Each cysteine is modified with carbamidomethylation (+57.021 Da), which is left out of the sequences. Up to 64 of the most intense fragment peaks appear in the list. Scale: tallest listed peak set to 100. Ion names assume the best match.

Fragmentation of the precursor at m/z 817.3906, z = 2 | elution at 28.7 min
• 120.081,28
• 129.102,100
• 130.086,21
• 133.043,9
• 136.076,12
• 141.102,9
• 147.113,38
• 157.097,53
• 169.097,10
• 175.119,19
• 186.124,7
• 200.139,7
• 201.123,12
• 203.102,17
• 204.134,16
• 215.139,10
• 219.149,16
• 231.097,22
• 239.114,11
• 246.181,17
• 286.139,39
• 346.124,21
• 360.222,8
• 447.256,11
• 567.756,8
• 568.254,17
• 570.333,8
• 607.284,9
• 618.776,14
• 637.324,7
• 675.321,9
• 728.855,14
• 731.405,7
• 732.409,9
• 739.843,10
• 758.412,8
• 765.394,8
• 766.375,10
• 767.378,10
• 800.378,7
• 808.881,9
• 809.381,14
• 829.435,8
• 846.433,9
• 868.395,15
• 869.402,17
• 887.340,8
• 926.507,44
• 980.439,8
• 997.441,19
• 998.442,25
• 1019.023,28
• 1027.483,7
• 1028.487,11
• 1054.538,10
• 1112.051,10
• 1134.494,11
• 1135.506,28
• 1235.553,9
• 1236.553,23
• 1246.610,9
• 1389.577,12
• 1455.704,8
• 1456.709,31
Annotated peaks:
mz,ion
147.11,y1 +K
246.18,y2 +V
360.22,y3 +N
447.26,y4 +S
607.28,y5 +C
868.40,y7 +NF
997.44,y8 +E
1134.49,y9 +H
567.76,y9 2+
1235.55,y10 +T
157.10,b2 +GV
286.14,b3 +E
637.32,b6 +LTH
766.38,b7 +E
1027.48,b9 +NF
130.09,y1-NH3
129.10,a2
215.14,internal LT
239.11,internal TH
120.08,imm F
133.04,imm C(cam)
Call: GVELTHENFCSNVK
Confidence in the match: 0.90
Competing matches: none
Elemental formula: C69H108N20O24S; Error: +6.1 ppm; Bonds covered: 11 of 13; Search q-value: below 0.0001; Protein match: Long-chain acyl-CoA synthetase 3 (U5TRJ3); Position in protein: 268-281; Organism: Phaeodactylum tricornutum

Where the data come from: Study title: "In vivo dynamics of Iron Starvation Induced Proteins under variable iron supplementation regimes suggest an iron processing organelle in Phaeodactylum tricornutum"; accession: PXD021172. The sample analysed here came from Phaeodactylum tricornutum. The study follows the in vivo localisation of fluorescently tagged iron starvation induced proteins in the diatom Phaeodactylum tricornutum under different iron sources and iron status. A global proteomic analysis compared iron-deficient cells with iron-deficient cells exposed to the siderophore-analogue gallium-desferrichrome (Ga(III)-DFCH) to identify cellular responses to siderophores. The proteins had been digested by trypsin. These spectra were measured on Q Exactive Plus.